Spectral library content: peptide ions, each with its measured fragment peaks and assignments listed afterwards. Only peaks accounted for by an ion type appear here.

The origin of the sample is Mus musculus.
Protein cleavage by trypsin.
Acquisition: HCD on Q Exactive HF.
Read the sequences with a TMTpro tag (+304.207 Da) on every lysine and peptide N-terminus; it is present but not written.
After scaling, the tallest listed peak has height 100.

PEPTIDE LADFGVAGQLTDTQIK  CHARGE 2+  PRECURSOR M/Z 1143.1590
305.2150 38 whole tag
390.3048 28 a1+
418.2991 69 b1+
451.3210 100 y1+
489.3376 26 b2+
564.4063 38 y2+
604.3657 100 b3+
751.4325 34 b4+
793.5140 31 y4+
808.4564 77 b5+
879.5316 12 a6+
907.5235 69 b6+
908.5381 25 y5+
978.5624 32 b7+
1009.5876 13 y6+
1122.6719 8 y7+
1163.6410 27 b9+
1276.7257 8 b10+
1307.7518 13 y9+
1378.7910 10 y10+
1492.7880 8 b12+
Chance of being right: 0.99

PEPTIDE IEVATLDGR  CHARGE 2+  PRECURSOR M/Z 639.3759
158.0934 7 y1-NH3+
175.1201 14 y1+
232.1418 100 y2+
305.2159 5 whole tag
418.3009 5 b1+
547.3450 21 b2+
646.4133 5 b3+
717.4515 9 b4+
731.4117 6 y7+
860.4540 6 y8+
1046.6128 5 b7+
Chance of being right: 0.98

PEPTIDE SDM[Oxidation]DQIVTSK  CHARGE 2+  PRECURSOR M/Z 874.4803
305.2151 34 whole tag
364.2527 6 a1+
392.2475 5 b1+
451.3220 90 y1+
479.2806 18 a2+
507.2760 65 b2+
538.3549 85 y2+
590.3136 7 b3-CH4SO+
639.4030 88 y3+
705.3412 71 b4-CH4SO+
738.4722 90 y4+
769.3411 27 b4+
833.4007 73 b5-CH4SO+
842.4788 100 p-CH4SO++
851.5571 23 y5+
897.3988 34 b5+
946.4856 50 b6-CH4SO+
962.5902 18 y6-NH3+
979.6187 25 y6+
982.4879 8 a6+
1010.4849 27 b6+
1045.5548 65 b7-CH4SO+
1094.6437 6 y7+
1109.5502 17 b7+
1146.5988 16 b8-CH4SO+
1177.6814 7 y8-CH4SO+
Chance of being right: 0.99

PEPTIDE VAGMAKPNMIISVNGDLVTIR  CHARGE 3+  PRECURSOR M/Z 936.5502
158.0932 4 y1-NH3+
175.1197 37 y1+
212.1041 4 int. PN
288.2041 4 y2+
305.2151 31 whole tag
343.1445 13 int. PNM
376.2896 25 a1+
389.2530 11 y3+
404.2840 47 b1+
456.2295 4 int. PNMI
475.3228 16 b2+
532.3439 19 b3+
583.8676 54 b6++
601.4064 100 y5+
635.3896 11 a4+
663.3854 22 b4+
689.4157 34 b8++
692.4145 4 int. GMAK
734.4230 25 b5+
754.9379 24 b9++
773.4567 6 y7+
811.4783 31 b10++
868.0207 12 b11++
870.4736 5 y8-NH3+
887.4992 17 y8+
902.5344 4 b12-H2O++
911.5359 5 b12++
986.5681 15 y9+
1073.1272 4 y17++
1073.5985 47 y10+
1104.1165 5 b16++
1186.6833 43 y11+
1299.7695 21 y12+
1430.8109 10 y13+
1624.8798 11 y15-NH3+
1641.9070 95 y15+
Chance of being right: 0.99